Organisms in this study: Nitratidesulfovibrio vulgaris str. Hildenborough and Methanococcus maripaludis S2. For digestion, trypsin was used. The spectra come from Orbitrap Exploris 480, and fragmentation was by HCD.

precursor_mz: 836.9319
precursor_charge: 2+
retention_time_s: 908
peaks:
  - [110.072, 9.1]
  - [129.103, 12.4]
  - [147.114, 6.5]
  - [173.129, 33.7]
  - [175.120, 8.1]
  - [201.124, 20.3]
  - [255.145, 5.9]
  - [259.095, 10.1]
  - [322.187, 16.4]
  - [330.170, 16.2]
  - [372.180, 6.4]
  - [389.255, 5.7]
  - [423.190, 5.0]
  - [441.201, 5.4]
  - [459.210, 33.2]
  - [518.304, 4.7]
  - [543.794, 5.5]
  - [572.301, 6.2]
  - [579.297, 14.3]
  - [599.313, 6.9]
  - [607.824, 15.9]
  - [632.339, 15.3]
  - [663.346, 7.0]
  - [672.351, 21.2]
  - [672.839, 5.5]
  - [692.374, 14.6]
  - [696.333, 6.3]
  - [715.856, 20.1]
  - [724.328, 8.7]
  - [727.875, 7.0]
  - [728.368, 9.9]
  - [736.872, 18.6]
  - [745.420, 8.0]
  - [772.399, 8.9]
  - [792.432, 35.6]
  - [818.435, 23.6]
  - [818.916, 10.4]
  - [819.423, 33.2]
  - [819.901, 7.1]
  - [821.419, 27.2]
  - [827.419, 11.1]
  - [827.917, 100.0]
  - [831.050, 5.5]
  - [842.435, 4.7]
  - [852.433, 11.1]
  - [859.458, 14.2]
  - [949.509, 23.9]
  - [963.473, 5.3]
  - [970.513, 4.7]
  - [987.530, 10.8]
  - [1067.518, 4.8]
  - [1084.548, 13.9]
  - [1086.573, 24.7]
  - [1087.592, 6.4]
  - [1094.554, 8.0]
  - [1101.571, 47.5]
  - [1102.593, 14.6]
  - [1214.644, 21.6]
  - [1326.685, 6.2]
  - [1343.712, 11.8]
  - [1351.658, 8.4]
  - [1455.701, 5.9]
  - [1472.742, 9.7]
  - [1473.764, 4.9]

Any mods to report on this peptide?
No, none to report.

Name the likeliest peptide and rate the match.
ELSEQHKELGAEFR
Match confidence: probable

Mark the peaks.
| m/z | ion |
|---|---|
| 827.917 | precursor-H2O 2+ |
| 459.210 | b4 |
| 821.419 | y7 |
| 1086.573 | y9 |
| 949.509 | y8 |
| 1214.644 | y10 |
| 672.351 | y11 2+ |
| 715.856 | y12 2+ |
| 322.187 | y2 |
| 330.170 | b3 |
| 607.824 | y10 2+ |
| 692.374 | y6 |
| 579.297 | y5 |
| 852.433 | b7 |
| 110.072 | imm. H |
| 772.399 | y13 2+ |
| 724.328 | b6 |
| 1351.658 | b12 |
| 175.120 | y1 |
| 1094.554 | b9 |
| 663.346 | y11-H2O 2+ |
| 599.313 | y10-NH3 2+ |
| 696.333 | a6 |
| 543.794 | y9 2+ |
| 441.201 | b4-H2O |
| 963.473 | b8-H2O |
Probably co-isolated: SIEEINQNLNENKK (2+), giving y1 147.114, b2 201.124, y3 389.255, y5 632.339, y6 745.420, y8 987.530, y9 1101.571, y12 1472.742